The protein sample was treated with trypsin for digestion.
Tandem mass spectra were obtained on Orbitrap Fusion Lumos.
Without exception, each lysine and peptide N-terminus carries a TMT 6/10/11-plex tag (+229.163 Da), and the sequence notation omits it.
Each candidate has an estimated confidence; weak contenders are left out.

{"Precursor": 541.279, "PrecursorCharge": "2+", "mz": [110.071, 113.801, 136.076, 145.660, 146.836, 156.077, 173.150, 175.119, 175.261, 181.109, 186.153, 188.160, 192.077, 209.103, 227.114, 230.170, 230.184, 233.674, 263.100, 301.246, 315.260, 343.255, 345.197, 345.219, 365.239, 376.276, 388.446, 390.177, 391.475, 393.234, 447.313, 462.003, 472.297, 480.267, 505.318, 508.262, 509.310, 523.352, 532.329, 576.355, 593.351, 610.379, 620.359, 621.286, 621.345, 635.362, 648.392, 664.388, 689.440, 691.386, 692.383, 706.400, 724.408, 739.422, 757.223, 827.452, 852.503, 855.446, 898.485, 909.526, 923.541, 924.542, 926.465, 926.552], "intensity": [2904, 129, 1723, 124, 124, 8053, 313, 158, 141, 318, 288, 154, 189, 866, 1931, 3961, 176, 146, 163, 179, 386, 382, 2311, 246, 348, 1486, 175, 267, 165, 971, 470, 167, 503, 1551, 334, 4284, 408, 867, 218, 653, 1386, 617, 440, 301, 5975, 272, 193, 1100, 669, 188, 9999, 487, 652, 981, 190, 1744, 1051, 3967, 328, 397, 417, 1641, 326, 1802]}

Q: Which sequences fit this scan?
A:
1. DYIAYAH, 0.98

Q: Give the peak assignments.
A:
ion	m/z
y1	156.08
y2	227.11
y3	390.18
b1	345.20
b2	508.26
b3	621.35
b4	692.38
b5	855.45
y2-H2O	209.10
a2	480.27
a3	593.35
a4	664.39
a5	827.45
Imm-H	110.07
Imm-Y	136.08
tag ion	230.17

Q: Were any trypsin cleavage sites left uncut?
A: Count: 0.